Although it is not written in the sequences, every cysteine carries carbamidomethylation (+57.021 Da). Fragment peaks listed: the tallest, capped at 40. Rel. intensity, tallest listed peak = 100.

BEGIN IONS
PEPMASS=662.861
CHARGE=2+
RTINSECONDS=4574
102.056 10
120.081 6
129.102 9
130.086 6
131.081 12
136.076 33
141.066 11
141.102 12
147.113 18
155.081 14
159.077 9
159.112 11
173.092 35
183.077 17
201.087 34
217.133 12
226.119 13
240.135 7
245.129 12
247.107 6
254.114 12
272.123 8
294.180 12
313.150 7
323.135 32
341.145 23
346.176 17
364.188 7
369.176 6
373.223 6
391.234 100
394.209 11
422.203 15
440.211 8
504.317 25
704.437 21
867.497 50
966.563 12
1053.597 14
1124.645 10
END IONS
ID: EAASVYTVLPFK
Estimated confidence: 99%
Other possibilities: none
Chemical formula: C63H97N13O18
Calculated monoisotopic mass: 1323.7075 Da
Backbone bonds with an ion: 9 of 11
Measured neutral mass: 1323.707 Da
Order not fixed by the main ion series: E1-A2, T7-V8
Fragment ions: {"102.056": "a1", "120.081": "imm. F", "129.102": "y1-H2O", "130.086": "y1-NH3", "131.081": "int AS-CO", "136.076": "imm. Y", "141.066": "int AS-H2O", "147.113": "y1", "159.077": "int AS", "173.092": "a2", "183.077": "b2-H2O", "201.087": "b2", "217.133": "int PF-CO", "245.129": "int PF", "254.114": "b3-H2O", "272.123": "b3", "294.180": "y2", "341.145": "b4-H2O", "346.176": "int VYT-H2O", "364.188": "int VYT", "373.223": "y3-H2O", "391.234": "y3", "440.211": "b5-H2O", "504.317": "y4", "704.437": "y6", "867.497": "y7", "966.563": "y8", "1053.597": "y9"}

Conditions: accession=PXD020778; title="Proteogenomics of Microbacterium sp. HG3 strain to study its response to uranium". Source species: Microbacterium sp. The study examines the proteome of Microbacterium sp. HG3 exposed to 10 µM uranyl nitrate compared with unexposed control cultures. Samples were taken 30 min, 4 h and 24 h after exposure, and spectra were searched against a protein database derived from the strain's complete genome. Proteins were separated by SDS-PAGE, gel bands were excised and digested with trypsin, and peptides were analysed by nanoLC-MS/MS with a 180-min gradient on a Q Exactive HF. Proteolysis: trypsin. Instrument | Q Exactive HF.